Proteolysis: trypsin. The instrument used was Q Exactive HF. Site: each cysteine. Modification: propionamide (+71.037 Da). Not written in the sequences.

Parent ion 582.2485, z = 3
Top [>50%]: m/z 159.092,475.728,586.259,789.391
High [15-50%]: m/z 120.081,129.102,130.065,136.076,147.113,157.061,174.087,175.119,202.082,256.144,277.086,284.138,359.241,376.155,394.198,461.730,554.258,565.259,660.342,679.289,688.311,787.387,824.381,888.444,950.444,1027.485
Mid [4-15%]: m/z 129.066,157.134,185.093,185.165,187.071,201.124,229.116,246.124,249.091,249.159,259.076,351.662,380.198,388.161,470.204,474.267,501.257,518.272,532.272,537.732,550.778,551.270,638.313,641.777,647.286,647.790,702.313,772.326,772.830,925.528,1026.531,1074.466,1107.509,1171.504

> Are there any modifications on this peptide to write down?
Yes, modified as follows: oxidation on M13.

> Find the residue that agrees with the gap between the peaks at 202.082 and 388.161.
Observed difference: 186.079. Matching residue: tryptophan (W). Residue mass: 186.079.

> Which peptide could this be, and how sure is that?
1. NSWGEPWGEHGWM[Oxidation]R	0.99

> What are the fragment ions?
y9++ 586.259 | immonium W 159.092 | a2 174.087 | y9-CH4SO++ 554.258 | b2 202.082 | y11++ 679.289 | y1 175.119 | y7-CH4SO 824.381 | y4 565.259 | y5 702.313 | y12++ isotope 772.830 | y10-H2O++ 641.777 | y9-CH4SO 1107.509 | y8++ 537.732 | y8 1074.466 | y5++ 351.662 | b3 388.161 | y4-CH4SO 501.257 | y12++ 772.326 | y9 1171.504 | y5-CH4SO 638.313 | int(WGEP) 470.204
Probable co-eluting peptide: M[Oxidation]EVEWDALR (2+, m/z 582.77): b2 277.086 | y3 359.241 | b3 376.155 | y4 474.267 | y5 660.342 | y6 789.391